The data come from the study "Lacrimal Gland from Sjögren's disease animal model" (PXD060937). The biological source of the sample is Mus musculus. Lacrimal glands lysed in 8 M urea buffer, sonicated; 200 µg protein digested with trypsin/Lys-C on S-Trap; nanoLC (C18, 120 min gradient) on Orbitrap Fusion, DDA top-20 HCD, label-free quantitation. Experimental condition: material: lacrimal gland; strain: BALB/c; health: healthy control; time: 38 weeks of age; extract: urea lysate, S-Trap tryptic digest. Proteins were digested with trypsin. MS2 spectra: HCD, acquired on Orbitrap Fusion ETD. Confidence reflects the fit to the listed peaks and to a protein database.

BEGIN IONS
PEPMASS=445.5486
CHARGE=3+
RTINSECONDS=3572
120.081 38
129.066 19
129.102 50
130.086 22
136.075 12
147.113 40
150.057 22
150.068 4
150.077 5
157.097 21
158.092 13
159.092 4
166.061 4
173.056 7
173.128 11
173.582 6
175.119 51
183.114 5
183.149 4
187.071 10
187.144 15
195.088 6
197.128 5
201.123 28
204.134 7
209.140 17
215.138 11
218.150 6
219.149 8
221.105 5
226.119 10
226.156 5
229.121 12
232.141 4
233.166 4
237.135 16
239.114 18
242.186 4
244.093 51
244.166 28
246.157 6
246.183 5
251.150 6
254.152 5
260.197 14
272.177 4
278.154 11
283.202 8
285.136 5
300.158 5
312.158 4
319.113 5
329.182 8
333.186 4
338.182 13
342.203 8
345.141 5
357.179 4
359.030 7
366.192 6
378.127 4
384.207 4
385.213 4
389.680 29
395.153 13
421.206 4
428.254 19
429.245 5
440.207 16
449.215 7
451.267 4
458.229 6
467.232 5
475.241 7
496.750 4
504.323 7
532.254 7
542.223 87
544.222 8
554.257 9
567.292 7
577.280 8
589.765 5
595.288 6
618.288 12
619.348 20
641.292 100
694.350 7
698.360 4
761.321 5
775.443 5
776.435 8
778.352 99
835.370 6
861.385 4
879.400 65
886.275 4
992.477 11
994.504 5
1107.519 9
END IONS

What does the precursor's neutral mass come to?
Computed: 1333.624 Da. Method: (m/z − 1.00728) × 3.

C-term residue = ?
The residue is arginine (R).

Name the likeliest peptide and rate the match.
VGADLTHVFC[+45.9877]AR (confidence 99%)

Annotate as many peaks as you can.
immonium F (120.08), int. GA (129.07), a2 (129.10), b2 (157.10), y1-NH3 (158.09), y1 (175.12), int. AD (187.07), int. LT-CO (187.14), int. LT-H2O (197.13), int. DL-CO (201.12), int. HV-CO (209.14), int. LT (215.14), int. TH-H2O (221.11), int. DL (229.12), int. HV (237.14), int. TH (239.11), int. GAD (244.09), y2 (246.16), int. ADL (300.16), int. THV (338.18), int. GADL (357.18), y3-NH3 (378.13), int. HVF (384.21), y6++ (389.68), y3 (395.15), y7++ (440.21), int. LTHV (451.27), y8++ (496.75), y4 (542.22), y9++ (554.26), y11++ (618.29), y5 (641.29), b7 (694.35), y6-NH3 (761.32), y6 (778.35), y7-H2O (861.39), y7 (879.40), y8 (992.48), y9 (1107.52)

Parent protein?
ATP-dependent (S)-NAD(P)H-hydrate dehydratase (Naxd, Q9CZ42), residues 95 to 106.

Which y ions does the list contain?
y1, y2, y3, y4, y5, y6, y7, y8, y9 and y11.